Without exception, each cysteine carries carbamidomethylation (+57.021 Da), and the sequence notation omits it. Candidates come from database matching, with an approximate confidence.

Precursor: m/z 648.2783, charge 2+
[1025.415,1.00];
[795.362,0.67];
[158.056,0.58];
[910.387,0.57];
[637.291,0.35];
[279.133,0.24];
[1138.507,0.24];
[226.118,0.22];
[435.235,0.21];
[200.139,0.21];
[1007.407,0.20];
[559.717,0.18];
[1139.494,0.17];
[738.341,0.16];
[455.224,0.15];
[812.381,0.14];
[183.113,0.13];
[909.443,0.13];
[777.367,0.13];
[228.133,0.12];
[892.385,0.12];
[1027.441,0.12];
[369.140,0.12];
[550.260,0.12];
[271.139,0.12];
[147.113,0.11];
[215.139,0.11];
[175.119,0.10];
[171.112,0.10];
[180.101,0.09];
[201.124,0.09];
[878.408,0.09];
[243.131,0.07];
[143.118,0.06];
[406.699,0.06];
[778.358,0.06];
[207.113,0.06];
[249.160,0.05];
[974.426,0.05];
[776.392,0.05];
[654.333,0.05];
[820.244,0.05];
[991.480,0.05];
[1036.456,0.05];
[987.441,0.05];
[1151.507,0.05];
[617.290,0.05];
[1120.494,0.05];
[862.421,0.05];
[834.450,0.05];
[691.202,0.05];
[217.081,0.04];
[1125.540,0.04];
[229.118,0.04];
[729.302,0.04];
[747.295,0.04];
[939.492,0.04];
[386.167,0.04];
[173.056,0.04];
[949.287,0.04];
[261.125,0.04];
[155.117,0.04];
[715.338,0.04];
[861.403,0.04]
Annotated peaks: 279.133 (y(2) +PY) | 435.235 (y(3) +R) | 550.260 (y(4) +D) | 637.291 (y(5) +S) | 738.341 (y(6) +T) | 795.362 (y(7) +G) | 910.387 (y(8) +D) | 1025.415 (y(9) +D) | 1138.507 (y(10) +I) | 158.056 (b(1) +[Carbamyl]-N) | 271.139 (b(2) +I) | 386.167 (b(3) +D) | 261.125 (y(2)-H2O) | 892.385 (y(8)-H2O) | 1007.407 (y(9)-H2O) | 1120.494 (y(10)-H2O) | 369.140 (b(3)-NH3) | 173.056 (DG internal) | 201.124 (ID-CO internal) | 229.118 (ID internal)
ID: [Carbamyl]-NIDDGTSDRPY (99%)
Mods: carbamylation on the N-terminus; Molecular formula: C52H78N16O23; Theoretical neutral mass: 1294.5426 Da; Share of listed intensity explained: 58%; From protein: Large ribosomal subunit protein eL27 (RPL27, P61353); Location: 28-38; Organism: Homo sapiens; Measured neutral mass: 1294.542 Da; Residues whose order the peaks leave open: P10-Y11

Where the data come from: The sample under study is from Homo sapiens. Recorded for this sample: strain: NB4; material: cells; medium: RPMI-1640; method: label-free nanoLC-MS/MS, Q Exactive, Top10 HCD. Fragmentation method: HCD.